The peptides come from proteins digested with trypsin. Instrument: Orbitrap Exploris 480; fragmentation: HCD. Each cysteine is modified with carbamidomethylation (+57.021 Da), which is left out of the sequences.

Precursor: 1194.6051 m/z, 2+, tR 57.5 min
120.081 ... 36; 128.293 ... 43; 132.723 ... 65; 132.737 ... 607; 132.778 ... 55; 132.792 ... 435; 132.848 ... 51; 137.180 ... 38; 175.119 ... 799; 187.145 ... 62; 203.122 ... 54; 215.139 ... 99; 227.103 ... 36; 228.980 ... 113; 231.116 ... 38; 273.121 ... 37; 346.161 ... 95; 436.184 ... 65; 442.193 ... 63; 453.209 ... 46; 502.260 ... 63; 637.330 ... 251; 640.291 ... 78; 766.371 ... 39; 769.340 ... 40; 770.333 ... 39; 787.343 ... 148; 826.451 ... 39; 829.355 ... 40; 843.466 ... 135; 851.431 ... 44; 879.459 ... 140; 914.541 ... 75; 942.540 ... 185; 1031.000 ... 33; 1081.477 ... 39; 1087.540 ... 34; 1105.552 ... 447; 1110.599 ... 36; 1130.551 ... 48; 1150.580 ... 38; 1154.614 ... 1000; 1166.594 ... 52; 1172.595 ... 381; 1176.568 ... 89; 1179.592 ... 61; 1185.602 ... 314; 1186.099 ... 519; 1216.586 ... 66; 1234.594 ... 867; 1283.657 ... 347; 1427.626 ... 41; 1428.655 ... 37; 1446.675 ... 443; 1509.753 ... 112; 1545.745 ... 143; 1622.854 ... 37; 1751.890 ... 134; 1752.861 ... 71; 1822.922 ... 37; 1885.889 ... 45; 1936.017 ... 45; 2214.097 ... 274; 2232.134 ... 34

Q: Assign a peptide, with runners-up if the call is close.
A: TLISASNRVPDEPELEALYDR [0.99]

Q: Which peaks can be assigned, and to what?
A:
175.12,y1
187.15,a2
215.14,b2
227.10,int. EP
273.12,y2-NH3
436.18,y3-NH3
453.21,y3
637.33,y5
766.37,y6
826.45,b8-NH3
843.47,b8
851.43,y14++
879.46,y7
914.54,a9
942.54,b9
1031.00,y18++
1087.54,y19++
1105.55,y9
1154.61,b11
1185.60,p-H2O++
1186.10,p-NH3++
1216.59,y10-H2O
1234.59,y10
1283.66,b12
1428.66,y12-H2O
1446.68,y12
1509.75,b14
1545.75,y13
1622.85,b15
1751.89,b16
1822.92,b17
1885.89,y16-NH3
1936.02,b18
2214.10,b20

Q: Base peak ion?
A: Identity of m/z 1154.614: b11 - the first 11 residues (TLISASNRVPD), charge 1+.

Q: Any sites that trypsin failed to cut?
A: Cleavage was missed after R8, for a total of 1.

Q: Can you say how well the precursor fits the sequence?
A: Using the theoretical m/z of 1194.6057, one obtains an error of -0.5 ppm.

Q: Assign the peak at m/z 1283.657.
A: It is b12 at m/z 1283.657: the first 12 residues (TLISASNRVPDE), charge 1+.